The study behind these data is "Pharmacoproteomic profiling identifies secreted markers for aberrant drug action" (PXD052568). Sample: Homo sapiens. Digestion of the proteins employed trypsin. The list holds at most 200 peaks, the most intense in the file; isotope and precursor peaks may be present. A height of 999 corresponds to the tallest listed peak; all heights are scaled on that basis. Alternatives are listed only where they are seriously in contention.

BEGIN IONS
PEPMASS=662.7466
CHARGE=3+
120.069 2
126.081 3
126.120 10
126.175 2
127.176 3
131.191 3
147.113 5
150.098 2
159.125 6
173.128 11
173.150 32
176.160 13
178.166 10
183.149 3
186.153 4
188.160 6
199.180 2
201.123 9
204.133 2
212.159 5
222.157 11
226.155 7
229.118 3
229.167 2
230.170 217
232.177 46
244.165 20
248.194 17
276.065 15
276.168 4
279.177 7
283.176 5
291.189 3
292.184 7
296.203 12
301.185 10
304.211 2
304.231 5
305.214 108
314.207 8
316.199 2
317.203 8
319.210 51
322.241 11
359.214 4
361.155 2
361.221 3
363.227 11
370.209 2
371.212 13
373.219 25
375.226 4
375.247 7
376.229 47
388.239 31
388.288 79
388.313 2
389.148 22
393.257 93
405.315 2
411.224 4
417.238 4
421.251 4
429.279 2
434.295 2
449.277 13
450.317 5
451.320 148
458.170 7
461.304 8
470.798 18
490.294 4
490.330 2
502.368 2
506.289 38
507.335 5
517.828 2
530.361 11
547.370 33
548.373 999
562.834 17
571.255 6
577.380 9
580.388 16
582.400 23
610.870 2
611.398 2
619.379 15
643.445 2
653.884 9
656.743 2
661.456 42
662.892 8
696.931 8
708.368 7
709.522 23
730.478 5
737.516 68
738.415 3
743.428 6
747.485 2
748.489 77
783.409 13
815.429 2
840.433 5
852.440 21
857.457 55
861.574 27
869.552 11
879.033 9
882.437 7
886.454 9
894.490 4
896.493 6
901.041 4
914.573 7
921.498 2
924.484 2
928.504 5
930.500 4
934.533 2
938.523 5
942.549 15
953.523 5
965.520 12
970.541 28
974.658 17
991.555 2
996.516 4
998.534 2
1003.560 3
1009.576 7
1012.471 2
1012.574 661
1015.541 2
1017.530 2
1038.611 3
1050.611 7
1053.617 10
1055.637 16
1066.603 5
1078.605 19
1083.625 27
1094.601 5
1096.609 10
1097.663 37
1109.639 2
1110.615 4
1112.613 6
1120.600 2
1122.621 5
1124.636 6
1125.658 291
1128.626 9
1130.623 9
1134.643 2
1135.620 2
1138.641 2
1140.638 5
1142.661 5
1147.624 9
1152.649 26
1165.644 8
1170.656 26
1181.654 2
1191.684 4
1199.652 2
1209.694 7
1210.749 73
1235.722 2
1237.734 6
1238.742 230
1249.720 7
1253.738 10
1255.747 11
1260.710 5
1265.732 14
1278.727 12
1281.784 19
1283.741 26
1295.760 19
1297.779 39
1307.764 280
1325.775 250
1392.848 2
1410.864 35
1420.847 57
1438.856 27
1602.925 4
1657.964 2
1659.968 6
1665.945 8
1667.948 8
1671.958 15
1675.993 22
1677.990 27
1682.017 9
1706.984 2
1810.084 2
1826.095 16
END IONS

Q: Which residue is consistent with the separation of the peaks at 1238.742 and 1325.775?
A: The distance between the peaks is 87.033, which fits the residue mass of serine (S), 87.032.

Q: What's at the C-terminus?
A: Residue: lysine (K).

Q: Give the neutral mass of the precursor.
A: Applying (m/z − 1.00728) × 3 yields 1985.218 Da.

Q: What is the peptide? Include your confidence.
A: [TMTpro]-K[TMTpro]C[Carbamidomethyl]DLISIPK[TMTpro]
ID confidence: almost certain, 99%

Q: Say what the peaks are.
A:
451.32	y1
548.37	y2
748.49	y4
861.57	y5
974.66	y6
1249.72	y8
737.52	b1
449.28	b2^2
1012.57	b3
1125.66	b4
1238.74	b5
1325.78	b6
1438.86	b7
434.30	y1-17
530.36	y2-18
643.45	y3-18
730.48	y4-18
610.87	b5-18^2
1307.76	b6-18
1420.85	b7-18
709.52	a1
869.55	a2
1097.66	a4
1210.75	a5
1297.78	a6
1410.86	a7
656.74	precursor-18^3
173.13	internal IS-28
201.12	internal IS
229.12	internal DL
276.07	internal C[Carbamidomethyl]D
314.21	internal LIS
389.15	internal C[Carbamidomethyl]DL
305.21	tag ion
126.12	reporter ion

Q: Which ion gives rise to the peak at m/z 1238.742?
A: At m/z 1238.742 the ion is b5, which denotes the first 5 residues (KCDLI), charge 1+.